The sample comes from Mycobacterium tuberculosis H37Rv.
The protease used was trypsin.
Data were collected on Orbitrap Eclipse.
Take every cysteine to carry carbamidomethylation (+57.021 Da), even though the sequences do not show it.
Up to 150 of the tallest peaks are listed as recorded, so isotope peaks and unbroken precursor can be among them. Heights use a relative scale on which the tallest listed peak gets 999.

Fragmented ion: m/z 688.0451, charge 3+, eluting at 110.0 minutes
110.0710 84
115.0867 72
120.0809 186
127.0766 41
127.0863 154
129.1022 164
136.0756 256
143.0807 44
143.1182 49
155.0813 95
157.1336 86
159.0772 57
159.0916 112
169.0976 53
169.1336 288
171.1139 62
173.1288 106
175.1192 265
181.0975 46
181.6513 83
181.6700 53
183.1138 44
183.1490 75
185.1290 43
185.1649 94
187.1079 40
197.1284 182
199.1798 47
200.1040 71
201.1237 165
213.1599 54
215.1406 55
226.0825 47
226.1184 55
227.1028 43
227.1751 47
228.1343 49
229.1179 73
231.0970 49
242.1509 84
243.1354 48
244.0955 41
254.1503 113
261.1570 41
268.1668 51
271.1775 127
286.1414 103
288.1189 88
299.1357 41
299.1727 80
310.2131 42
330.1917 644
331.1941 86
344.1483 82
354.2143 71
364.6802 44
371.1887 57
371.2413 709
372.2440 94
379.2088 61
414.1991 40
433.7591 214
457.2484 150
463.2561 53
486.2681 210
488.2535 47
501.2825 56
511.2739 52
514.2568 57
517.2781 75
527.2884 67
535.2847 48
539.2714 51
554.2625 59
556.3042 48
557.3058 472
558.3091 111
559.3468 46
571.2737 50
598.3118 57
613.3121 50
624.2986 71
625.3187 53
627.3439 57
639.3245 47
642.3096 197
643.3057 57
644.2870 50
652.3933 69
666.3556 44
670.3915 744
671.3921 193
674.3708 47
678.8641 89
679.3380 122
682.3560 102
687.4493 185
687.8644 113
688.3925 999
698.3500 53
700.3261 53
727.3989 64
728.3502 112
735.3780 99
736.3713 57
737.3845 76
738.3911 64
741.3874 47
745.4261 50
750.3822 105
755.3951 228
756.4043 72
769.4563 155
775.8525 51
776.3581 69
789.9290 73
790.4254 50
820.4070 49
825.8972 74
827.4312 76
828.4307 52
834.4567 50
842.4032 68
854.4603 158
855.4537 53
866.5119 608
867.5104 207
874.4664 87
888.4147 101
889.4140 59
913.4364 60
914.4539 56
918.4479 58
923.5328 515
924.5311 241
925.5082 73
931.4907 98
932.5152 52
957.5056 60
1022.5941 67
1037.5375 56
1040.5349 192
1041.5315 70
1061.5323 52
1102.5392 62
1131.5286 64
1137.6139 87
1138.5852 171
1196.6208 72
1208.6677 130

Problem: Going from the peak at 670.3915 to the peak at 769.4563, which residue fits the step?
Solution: The spacing comes out at 99.0648. That corresponds to valine (V), residue mass 99.0684.

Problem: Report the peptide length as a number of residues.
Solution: It has 21 residues.

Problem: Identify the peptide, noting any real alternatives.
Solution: AAGVDLDIVADVGPVIADPVR
How sure: high
Alternatives: none found

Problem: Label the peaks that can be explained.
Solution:
* 670.3915 = y6
* 371.2413 = y3
* 866.5119 = y8
* 923.5328 = y9
* 557.3058 = y5
* 169.1336 = internal PV-CO
* 175.1192 = y1
* 924.5311 = y9 13C
* 755.3951 = b8
* 433.7591 = y8(2+)
* 486.2681 = y4
* 867.5104 = y8 13C
* 642.3096 = b7
* 671.3921 = y6 13C
* 1040.5349 = b11
* 197.1284 = internal PV
* 201.1237 = internal DL-CO
* 854.4603 = b9
* 769.4563 = y7
* 127.0863 = internal GP-CO
* 1208.6677 = y12
* 271.1775 = a4
* 254.1503 = internal VGP
* 558.3091 = y5 13C
* 286.1414 = internal VAD
* 155.0813 = internal GP
* 372.2440 = y3 13C
* 185.1649 = internal IV-CO
* 157.1336 = internal IA-CO
* 344.1483 = internal DLD
* 299.1727 = b4
* 737.3845 = b8-H2O
* 925.5082 = b10
* 229.1179 = internal DL
* 115.0867 = a2
* 1196.6208 = b13
* 756.4043 = b8 13C
* 624.2986 = b7-H2O
* 354.2143 = y3-NH3
* 200.1040 = b3
* 1041.5315 = b11 13C
* 1022.5941 = y10
* 527.2884 = b6
* 738.3911 = b8-H2O 13C
* 727.3989 = a8
* 171.1139 = internal VA
* 213.1599 = internal IV
* 228.1343 = internal AGV
* 143.1182 = internal VA-CO
* 143.0807 = b2
* 185.1290 = internal IA
* 310.2131 = internal PVI
* 414.1991 = b5

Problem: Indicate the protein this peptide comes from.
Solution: Uroporphyrinogen decarboxylase (hemE, P9WFE1), residues 86 to 106.

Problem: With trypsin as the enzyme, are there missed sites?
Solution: Zero missed sites.

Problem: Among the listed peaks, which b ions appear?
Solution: b2, b3, b4, b5, b6, b7, b8, b9, b10, b11 and b13.

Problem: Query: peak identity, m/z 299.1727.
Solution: m/z: 299.1727 | Ion: b4 | Description: the first 4 residues (AAGV), charge 1+